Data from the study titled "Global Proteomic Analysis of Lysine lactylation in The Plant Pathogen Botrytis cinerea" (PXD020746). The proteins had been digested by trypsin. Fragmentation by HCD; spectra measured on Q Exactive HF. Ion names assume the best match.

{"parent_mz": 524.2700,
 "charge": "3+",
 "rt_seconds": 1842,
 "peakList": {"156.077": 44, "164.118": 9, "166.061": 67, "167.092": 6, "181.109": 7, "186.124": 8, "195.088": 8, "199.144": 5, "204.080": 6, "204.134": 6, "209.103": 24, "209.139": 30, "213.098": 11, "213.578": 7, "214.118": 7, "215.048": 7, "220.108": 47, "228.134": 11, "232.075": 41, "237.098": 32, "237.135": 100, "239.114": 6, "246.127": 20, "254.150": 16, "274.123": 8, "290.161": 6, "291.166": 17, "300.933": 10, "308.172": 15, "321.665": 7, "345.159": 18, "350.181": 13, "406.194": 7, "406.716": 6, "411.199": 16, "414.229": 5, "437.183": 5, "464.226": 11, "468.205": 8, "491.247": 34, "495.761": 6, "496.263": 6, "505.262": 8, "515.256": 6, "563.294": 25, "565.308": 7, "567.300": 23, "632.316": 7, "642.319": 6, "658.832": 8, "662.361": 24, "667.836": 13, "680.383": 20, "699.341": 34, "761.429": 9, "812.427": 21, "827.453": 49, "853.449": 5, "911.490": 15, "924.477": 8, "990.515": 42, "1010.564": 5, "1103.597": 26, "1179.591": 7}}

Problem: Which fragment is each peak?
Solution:
y1 156.077
int(HA-28) 181.109
y2-18 195.088
int(AC[+57.0215]-28) 204.080
int(HA) 209.103
a2 209.139
y2 213.098
int(AC[+57.0215]) 232.075
b2 237.135
int(C[+57.0215]L-28) 246.127
int(C[+57.0215]L) 274.123
b3-18 290.161
b3 308.172
int(AC[+57.0215]L) 345.159
y4 411.199
y7^2+ 414.229
int(C[+57.0215]LY) 437.183
b4 468.205
y12^3+ 491.247
y8^2+ 495.761
y8^2+ M+1 496.263
y5 567.300
y10^2+ 632.316
y11-18^2+ 658.832
y11^2+ 667.836
y6 680.383
y7 827.453
y8 990.515
y9 1103.597

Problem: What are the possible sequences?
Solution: VHAC[+57.0215]LYFIRPTGH
Reliability: confident